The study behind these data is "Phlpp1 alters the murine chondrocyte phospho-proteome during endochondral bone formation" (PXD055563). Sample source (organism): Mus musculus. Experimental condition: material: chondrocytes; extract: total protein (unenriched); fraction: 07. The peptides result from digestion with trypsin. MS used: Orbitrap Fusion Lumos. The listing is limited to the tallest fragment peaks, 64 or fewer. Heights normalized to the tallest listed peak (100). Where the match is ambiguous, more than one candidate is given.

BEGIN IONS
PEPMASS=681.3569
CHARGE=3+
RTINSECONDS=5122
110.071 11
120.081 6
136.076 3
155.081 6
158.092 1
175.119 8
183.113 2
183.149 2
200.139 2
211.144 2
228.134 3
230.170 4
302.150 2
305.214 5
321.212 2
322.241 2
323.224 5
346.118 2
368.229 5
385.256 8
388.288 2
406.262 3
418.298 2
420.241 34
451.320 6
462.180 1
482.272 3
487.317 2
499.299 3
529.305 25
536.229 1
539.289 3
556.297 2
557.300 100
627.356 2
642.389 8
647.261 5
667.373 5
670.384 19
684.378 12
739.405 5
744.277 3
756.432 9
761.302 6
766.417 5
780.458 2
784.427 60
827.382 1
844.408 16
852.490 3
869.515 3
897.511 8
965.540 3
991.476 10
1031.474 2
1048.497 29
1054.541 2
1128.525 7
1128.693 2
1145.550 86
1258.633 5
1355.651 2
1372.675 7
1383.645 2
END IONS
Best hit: [TMTpro]-DHINLPGFC[Carbamidomethyl]GQNPLR
Match probability: 99%
Alternatives: nothing close
Precursor error: +0.0 ppm; Intensity explained: 89%; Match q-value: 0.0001; Precursor neutral mass: 2041.049 Da; Stretches of unproven order: P13-L14
Assigned peaks:
  110.07 imm(H)
  120.08 imm(F)
  155.08 PG internal
  158.09 y1-NH3
  175.12 y1
  183.15 LP-CO internal
  200.14 IN-CO internal
  211.14 LP internal
  228.13 IN internal
  302.15 PGF internal
  305.21 whole tag
  346.12 C[Carbamidomethyl]GQ internal
  368.23 y3-NH3
  385.26 y3
  420.24 b1
  462.18 PGFC[Carbamidomethyl] internal
  482.27 y4-NH3
  499.30 y4
  529.31 a2
  539.29 b2-H2O
  557.30 b2
  627.36 y5
  642.39 a3
  647.26 PGFC[Carbamidomethyl]GQ internal
  670.38 b3
  684.38 y6
  756.43 a4
  766.42 b4-H2O
  784.43 b4
  827.38 y7-NH3
  844.41 y7
  869.52 a5
  897.51 b5
  991.48 y8
  1031.47 y9-NH3
  1048.50 y9
  1128.53 y10-NH3
  1145.55 y10
  1258.63 y11
  1355.65 y12-NH3
  1372.68 y12